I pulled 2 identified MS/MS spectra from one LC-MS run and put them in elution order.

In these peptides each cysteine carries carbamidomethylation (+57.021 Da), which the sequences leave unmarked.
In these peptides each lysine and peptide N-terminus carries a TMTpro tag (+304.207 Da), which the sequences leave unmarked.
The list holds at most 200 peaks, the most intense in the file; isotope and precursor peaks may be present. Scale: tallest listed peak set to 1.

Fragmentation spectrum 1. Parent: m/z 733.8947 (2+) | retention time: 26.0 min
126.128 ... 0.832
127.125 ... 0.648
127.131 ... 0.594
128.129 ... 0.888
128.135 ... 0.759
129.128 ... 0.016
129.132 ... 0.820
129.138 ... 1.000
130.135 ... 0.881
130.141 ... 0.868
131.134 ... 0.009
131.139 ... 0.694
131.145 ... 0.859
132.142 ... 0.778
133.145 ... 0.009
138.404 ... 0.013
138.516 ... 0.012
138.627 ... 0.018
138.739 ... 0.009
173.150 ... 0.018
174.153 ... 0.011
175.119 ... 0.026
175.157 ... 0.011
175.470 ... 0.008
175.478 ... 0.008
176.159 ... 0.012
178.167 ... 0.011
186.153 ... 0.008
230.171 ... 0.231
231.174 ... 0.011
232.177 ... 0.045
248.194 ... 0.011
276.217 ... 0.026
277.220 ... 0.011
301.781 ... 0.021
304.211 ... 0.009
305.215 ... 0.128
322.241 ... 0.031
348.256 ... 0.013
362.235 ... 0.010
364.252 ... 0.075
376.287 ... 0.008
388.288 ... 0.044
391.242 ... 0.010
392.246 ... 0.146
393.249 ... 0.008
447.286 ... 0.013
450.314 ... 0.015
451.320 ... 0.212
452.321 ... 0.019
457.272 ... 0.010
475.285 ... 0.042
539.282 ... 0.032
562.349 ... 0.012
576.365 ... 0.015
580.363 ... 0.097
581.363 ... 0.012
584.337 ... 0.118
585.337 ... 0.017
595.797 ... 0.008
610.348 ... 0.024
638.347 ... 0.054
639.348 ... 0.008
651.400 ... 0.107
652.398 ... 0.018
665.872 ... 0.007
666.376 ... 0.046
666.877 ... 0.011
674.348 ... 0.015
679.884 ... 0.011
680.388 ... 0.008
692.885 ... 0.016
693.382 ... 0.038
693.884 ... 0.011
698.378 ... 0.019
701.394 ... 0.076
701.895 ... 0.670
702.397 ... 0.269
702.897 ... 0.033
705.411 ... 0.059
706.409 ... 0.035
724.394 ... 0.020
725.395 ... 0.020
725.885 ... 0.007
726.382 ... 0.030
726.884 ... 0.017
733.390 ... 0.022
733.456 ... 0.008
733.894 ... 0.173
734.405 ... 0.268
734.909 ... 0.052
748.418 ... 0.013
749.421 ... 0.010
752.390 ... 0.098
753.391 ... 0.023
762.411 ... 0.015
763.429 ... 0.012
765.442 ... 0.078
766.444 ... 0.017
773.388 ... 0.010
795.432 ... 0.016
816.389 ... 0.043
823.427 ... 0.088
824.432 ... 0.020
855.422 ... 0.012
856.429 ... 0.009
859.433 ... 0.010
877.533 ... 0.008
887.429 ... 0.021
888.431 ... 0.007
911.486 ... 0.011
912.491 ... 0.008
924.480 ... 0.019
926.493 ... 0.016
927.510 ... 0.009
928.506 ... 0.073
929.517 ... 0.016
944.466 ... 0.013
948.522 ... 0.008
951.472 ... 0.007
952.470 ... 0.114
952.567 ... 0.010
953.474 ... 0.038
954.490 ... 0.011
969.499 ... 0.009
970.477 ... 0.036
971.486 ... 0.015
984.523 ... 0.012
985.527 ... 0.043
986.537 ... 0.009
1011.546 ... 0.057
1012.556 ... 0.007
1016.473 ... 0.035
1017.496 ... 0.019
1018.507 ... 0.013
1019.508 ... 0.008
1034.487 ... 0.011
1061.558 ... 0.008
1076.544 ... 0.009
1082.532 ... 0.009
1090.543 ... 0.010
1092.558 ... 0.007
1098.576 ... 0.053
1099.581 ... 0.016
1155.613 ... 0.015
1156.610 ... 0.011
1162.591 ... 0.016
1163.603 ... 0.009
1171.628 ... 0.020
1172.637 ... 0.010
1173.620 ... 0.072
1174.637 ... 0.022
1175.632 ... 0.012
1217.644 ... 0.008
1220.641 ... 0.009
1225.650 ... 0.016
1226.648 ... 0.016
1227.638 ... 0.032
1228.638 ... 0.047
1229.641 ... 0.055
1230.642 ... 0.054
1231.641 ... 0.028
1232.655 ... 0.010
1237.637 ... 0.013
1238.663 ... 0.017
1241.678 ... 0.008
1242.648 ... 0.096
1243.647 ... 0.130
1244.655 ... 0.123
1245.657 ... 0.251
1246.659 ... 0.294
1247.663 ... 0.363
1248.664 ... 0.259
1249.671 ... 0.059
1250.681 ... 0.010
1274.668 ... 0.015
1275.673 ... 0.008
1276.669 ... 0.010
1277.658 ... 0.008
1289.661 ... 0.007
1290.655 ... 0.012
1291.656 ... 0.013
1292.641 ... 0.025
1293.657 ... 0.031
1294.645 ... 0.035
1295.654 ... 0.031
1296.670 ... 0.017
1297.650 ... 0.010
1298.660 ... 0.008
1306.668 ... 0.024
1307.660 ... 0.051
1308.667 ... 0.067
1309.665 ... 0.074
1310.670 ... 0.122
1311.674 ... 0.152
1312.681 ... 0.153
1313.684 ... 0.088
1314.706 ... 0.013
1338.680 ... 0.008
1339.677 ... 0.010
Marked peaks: y1 +K at 451.320 | y2 +E at 580.363 | y3 +A at 651.400 | y4 +N at 765.442 | y5 +Y at 928.506 | b1 +S at 392.246 | b2 +M(ox) at 539.282 | b4 +YN at 816.389 | b5 +A at 887.429 | b6 +E at 1016.473 | y2-H2O at 562.349 | y4-NH3 at 748.418 | y5-NH3 at 911.486 | y6-CH4SO at 1011.546 | b2-CH4SO at 475.285 | b3-CH4SO at 638.347 | b4-CH4SO at 752.390 | b5-CH4SO at 823.427 | b6-CH4SO at 952.470 | a1 at 364.252 | a3 at 674.348 | a5 at 859.433 | precursor-CH4SO++ at 701.895 | precursor++ at 733.894 | whole tag at 305.215 | reporter ion at 126.128 | reporter ion at 127.125 | reporter ion at 127.131 | reporter ion at 128.129 | reporter ion at 128.135 | reporter ion at 129.128 | reporter ion at 129.132 | reporter ion at 129.138 | reporter ion at 130.135 | reporter ion at 130.141 | reporter ion at 131.134 | reporter ion at 131.139 | reporter ion at 131.145 | reporter ion at 132.142 | reporter ion at 133.145 | b1 isotope at 393.249 | y1 isotope at 452.321 | y2 isotope at 581.363 | b3-CH4SO isotope at 639.348 | y3 isotope at 652.398 | precursor-CH4SO++ isotope at 702.397 | precursor-CH4SO++ 2nd isotope at 702.897 | y4-NH3 isotope at 749.421 | b4-CH4SO isotope at 753.391 | y4 isotope at 766.444 | b5-CH4SO isotope at 824.432 | b5 isotope at 888.431 | y5-NH3 isotope at 912.491 | y5 isotope at 929.517 | b6-CH4SO isotope at 953.474 | y6-CH4SO isotope at 1012.556
Assignment: SM(ox)YNAEK [very strong]
Backbone bonds with an ion: 6 of 6

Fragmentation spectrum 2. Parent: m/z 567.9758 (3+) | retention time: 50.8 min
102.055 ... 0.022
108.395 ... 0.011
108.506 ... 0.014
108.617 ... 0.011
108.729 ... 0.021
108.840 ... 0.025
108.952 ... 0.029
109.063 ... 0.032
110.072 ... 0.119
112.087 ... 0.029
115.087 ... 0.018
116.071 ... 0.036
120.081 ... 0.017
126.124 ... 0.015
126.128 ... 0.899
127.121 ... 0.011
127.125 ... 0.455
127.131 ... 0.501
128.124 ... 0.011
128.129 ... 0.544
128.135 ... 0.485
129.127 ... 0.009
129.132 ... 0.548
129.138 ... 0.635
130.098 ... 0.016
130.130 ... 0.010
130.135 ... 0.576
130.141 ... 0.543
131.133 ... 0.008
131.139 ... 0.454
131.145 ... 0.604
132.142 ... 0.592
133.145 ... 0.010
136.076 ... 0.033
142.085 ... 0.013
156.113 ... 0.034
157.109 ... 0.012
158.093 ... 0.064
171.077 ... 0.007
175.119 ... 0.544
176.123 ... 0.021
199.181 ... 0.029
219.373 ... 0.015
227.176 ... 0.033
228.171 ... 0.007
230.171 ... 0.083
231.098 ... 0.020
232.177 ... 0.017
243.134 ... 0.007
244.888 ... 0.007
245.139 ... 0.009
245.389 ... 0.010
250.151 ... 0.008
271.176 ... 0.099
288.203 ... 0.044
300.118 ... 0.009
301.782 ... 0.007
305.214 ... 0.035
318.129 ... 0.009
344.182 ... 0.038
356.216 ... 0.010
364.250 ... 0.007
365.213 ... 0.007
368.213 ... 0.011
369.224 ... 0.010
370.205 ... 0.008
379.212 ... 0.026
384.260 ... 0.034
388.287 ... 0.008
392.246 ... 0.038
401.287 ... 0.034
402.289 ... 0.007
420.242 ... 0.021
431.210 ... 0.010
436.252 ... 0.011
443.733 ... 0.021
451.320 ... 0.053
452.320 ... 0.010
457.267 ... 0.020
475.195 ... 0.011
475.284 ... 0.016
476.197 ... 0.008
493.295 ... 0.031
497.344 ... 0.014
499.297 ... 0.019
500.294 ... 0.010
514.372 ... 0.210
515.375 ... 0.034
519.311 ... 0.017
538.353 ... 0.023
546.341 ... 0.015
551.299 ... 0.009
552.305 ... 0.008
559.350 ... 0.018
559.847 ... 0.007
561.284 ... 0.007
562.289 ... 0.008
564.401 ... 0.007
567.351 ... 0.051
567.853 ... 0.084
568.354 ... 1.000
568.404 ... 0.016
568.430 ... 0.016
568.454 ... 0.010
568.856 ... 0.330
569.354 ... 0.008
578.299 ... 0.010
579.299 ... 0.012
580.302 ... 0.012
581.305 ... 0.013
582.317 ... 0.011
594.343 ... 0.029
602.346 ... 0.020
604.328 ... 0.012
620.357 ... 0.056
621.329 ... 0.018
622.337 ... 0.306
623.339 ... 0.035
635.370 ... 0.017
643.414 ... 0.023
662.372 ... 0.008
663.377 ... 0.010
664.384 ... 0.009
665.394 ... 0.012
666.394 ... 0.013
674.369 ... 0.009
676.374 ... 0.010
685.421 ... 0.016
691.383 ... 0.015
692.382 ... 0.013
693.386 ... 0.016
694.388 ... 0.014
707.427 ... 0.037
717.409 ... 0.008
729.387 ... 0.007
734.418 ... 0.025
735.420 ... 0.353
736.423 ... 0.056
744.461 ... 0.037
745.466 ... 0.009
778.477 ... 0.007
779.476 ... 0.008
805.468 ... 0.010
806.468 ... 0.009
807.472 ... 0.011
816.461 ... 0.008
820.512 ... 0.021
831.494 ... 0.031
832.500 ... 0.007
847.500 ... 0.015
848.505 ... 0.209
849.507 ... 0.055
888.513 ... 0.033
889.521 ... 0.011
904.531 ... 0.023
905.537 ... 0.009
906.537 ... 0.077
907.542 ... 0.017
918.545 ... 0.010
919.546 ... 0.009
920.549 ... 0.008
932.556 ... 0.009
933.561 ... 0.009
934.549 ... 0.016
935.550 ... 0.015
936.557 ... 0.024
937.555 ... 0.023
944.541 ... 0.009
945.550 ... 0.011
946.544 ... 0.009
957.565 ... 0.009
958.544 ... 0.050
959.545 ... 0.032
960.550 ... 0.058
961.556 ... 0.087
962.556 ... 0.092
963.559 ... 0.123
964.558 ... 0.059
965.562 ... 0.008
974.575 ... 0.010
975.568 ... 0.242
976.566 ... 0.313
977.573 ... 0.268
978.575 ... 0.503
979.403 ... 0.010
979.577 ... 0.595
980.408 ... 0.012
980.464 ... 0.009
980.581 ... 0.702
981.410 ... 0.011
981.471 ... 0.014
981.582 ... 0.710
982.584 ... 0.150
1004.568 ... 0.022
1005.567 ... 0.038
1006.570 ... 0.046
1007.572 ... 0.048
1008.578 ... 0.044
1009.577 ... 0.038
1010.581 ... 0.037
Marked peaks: y1 +K at 451.320 | y2 +S at 538.353 | y3 +F at 685.421 | y4 +M at 816.461 | b1 +D at 420.242 | b2 +V at 519.311 | b3 +T at 620.357 | b4++ +H at 379.212 | b5++ +E at 443.733 | b3-H2O at 602.346 | b4-H2O++ at 370.205 | a1 at 392.246 | immonium E at 102.055 | immonium H at 110.072 | immonium F at 120.081 | whole tag at 305.214 | reporter ion at 126.124 | reporter ion at 126.128 | reporter ion at 127.121 | reporter ion at 127.125 | reporter ion at 127.131 | reporter ion at 128.124 | reporter ion at 128.129 | reporter ion at 128.135 | reporter ion at 129.127 | reporter ion at 129.132 | reporter ion at 129.138 | reporter ion at 130.130 | reporter ion at 130.135 | reporter ion at 130.141 | reporter ion at 131.133 | reporter ion at 131.139 | reporter ion at 131.145 | reporter ion at 132.142 | reporter ion at 133.145 | y1 isotope at 452.320
Assignment: DVTHEMFSK [strong]
Backbone bonds with an ion: 8 of 8

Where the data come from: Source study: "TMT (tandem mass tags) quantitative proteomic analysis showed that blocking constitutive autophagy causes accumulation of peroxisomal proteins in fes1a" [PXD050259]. The sample was prepared from Arabidopsis thaliana. Sample details: material: seedlings; medium: MS solid medium. The digest was prepared with trypsin. Fragmentation: HCD; instrument: Q Exactive HF.